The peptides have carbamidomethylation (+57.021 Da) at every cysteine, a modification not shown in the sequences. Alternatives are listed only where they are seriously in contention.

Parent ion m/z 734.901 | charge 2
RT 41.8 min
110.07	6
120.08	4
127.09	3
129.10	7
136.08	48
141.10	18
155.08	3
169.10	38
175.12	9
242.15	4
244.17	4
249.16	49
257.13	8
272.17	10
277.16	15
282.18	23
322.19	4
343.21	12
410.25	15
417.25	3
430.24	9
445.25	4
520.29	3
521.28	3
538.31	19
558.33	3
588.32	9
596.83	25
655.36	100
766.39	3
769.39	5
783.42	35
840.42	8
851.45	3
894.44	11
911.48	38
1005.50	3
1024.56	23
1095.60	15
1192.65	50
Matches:
#1 YLPALQQPQSPAR (high, 99%)
PTMs: none; Elemental formula: C66H105N19O19; Monoisotopic mass: 1467.7834 Da; Intensity explained: 90%; Bond coverage: 9 of 12; Species: Homo sapiens; Neutral mass: 1467.787 Da; Stretches of unproven order: Y1-L2, P8-Q9, P11-A12
Labelled peaks:
  655.36 y6
  1192.65 y11
  249.16 a2
  136.08 immonium Y
  169.10 internal PA
  911.48 y8
  783.42 y7
  596.83 y11(2+)
  1024.56 y9
  282.18 internal LPA
  538.31 internal PALQQ
  141.10 internal PA-CO
  1095.60 y10
  410.25 internal PALQ
  277.16 b2
  343.21 y3
  894.44 y8-NH3
  430.24 y4
  175.12 y1
  588.32 y11-NH3(2+)
  257.13 internal QQ
  445.25 b4
  242.15 internal LQ
  766.39 y7-NH3
  417.25 a4

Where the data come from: Sample source (organism): Homo sapiens. Peptides were produced with trypsin as the protease. Fragmentation was carried out by HCD.